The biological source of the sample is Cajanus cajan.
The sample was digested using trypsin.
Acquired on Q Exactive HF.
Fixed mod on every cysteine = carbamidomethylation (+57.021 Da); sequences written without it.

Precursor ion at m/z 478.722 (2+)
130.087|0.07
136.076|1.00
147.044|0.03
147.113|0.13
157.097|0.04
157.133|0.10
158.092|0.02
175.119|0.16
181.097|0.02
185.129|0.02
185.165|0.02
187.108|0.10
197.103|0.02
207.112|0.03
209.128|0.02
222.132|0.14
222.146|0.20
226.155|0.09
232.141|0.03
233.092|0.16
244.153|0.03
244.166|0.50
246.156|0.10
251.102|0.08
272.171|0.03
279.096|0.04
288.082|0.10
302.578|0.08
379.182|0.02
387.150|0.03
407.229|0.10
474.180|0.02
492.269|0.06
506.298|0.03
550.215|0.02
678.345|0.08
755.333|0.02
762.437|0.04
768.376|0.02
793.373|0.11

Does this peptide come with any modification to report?
Modifications to report: none.

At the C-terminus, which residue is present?
Lysine, i.e. K.

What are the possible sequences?
YDGDVYPK (prob. 99%)

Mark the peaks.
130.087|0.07 y1-NH3
136.076|1.00 Y immonium
147.044|0.03 unassigned
147.113|0.13 y1
157.097|0.04 unassigned
157.133|0.10 unassigned
158.092|0.02 unassigned
175.119|0.16 unassigned
181.097|0.02 unassigned
185.129|0.02 unassigned
185.165|0.02 unassigned
187.108|0.10 unassigned
197.103|0.02 unassigned
207.112|0.03 unassigned
209.128|0.02 unassigned
222.132|0.14 unassigned
222.146|0.20 unassigned
226.155|0.09 y2-H2O
232.141|0.03 unassigned
233.092|0.16 unassigned
244.153|0.03 unassigned
244.166|0.50 y2
246.156|0.10 unassigned
251.102|0.08 a2
272.171|0.03 unassigned
279.096|0.04 b2
288.082|0.10 int. DGD
302.578|0.08 unassigned
379.182|0.02 unassigned
387.150|0.03 int. DGDV
407.229|0.10 y3
474.180|0.02 unassigned
492.269|0.06 unassigned
506.298|0.03 y4
550.215|0.02 b5
678.345|0.08 y6
755.333|0.02 unassigned
762.437|0.04 unassigned
768.376|0.02 unassigned
793.373|0.11 y7